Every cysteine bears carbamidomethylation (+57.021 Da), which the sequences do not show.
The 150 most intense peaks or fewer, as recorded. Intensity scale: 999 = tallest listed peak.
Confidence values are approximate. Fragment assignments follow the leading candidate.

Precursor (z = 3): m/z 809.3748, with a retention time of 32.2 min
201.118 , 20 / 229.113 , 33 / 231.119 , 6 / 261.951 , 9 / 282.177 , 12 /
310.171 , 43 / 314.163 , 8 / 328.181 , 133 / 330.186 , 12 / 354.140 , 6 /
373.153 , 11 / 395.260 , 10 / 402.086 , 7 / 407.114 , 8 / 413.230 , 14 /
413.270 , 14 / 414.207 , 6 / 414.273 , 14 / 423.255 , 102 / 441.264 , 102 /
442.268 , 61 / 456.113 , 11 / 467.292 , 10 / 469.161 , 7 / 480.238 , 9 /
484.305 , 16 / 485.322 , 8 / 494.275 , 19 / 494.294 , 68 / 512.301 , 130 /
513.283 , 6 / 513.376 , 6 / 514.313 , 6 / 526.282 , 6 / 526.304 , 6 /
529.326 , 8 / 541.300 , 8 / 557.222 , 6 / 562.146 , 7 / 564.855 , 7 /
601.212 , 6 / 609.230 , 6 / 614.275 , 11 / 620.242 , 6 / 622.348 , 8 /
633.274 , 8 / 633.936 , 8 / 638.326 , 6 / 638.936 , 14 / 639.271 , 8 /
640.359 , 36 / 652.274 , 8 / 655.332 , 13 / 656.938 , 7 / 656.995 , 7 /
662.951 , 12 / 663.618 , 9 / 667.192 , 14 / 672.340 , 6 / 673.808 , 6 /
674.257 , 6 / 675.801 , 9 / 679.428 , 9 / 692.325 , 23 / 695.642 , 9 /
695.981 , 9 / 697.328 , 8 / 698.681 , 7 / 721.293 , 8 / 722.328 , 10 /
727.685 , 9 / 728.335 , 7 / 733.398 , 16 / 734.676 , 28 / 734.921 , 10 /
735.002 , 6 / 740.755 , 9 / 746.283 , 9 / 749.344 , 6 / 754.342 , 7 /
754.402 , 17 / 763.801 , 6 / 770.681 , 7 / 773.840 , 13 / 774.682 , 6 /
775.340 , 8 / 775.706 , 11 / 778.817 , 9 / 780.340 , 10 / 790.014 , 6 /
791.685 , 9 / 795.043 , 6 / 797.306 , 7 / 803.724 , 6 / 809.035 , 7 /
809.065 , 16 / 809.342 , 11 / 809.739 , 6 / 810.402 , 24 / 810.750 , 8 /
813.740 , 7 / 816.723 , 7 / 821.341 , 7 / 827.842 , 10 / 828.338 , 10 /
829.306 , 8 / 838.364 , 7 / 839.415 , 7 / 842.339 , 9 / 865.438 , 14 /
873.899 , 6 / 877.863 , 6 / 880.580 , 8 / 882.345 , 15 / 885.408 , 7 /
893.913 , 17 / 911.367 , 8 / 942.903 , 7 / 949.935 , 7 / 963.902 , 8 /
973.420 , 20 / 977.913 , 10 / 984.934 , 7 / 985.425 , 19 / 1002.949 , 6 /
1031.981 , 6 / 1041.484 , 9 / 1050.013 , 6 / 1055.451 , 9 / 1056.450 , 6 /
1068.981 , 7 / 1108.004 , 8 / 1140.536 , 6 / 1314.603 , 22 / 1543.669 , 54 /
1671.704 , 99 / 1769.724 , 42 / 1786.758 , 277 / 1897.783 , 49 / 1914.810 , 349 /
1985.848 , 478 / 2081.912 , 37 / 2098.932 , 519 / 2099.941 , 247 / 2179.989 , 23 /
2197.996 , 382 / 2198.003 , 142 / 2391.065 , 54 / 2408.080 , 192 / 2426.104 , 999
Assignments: {"201.12": "a2", "229.11": "b2", "310.17": "b3-H2O", "328.18": "b3", "423.26": "b4-H2O", "441.26": "b4", "442.27": "b4 M+1", "480.24": "y4", "494.29": "b5-H2O", "512.30": "b5", "622.35": "b6-H2O", "640.36": "b6", "692.33": "y6", "749.34": "y7", "754.40": "b7", "827.84": "y15-H2O++", "828.34": "y15-H2O++ M+1", "865.44": "b8-H2O", "973.42": "y9", "1140.54": "y21-NH3++", "1314.60": "y12", "1543.67": "y14", "1769.72": "y16-NH3", "1786.76": "y16", "1897.78": "y17-NH3", "1914.81": "y17", "1985.85": "y18", "2081.91": "y19-NH3", "2098.93": "y19", "2099.94": "y19 M+1", "2179.99": "y20-H2O", "2198.00": "y20", "2426.10": "precursor"}
Plausible peptides:
1. EVVLAQNENDNNLHSGPDGFEK 0.90
Molecular formula: C102H156N30O39; Monoisotopic mass: 2425.1146 Da; Error: -5.0 ppm; Bond coverage: 12 of 21; Precursor neutral mass: 2425.103 Da; Order not shown by the fragments: E1-V2, N9-D10, N11-L13, H14-S15, P17-D18, G19-K22

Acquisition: The sample was digested using trypsin.